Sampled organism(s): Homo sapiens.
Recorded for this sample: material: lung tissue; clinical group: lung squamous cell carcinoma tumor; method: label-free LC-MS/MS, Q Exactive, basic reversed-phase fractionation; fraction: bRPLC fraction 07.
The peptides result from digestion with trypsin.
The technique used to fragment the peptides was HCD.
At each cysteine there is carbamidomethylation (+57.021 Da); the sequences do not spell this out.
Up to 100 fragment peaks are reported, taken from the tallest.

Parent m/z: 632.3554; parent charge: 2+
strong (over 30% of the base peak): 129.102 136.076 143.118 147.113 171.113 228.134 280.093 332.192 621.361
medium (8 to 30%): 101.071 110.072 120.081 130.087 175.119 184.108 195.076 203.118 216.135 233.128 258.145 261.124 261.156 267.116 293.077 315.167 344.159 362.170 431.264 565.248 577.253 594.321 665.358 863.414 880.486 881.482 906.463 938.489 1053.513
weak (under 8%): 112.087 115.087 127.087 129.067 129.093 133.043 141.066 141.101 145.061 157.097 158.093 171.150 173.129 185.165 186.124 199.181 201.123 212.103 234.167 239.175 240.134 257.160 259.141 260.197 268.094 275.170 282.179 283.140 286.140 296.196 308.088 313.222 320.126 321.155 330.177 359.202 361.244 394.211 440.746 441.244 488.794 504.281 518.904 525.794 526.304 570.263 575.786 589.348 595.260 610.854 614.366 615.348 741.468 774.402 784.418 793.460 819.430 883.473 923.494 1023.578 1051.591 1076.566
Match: [Carbamyl]-GLGLSKAYVGQK, probability 90%; GLGLSK[Carbamyl]AYVGQK, probability 5%
Elemental formula: C56H94N16O17
Bond coverage: 9 of 11
Source protein: Filamin-A (FLNA, P21333)
Location: 2564-2575
Order not shown by the fragments: G1-L2, G3-L4
Peak identities (first sequence): 101.071 (Imm-Q); 129.102 (y1-18); 130.087 (y1-17); 136.076 (Imm-Y); 147.113 (y1); 186.124 (a2); 257.160 (y2-18); 258.145 (y2-17); 275.170 (y2); 315.167 (y3-17); 332.192 (y3); 431.264 (y4); 440.746 (y8(2+)); 525.794 (y10(2+)); 594.321 (y5); 665.358 (y6); 793.460 (y7); 880.486 (y8); 881.482 (y8 iso1)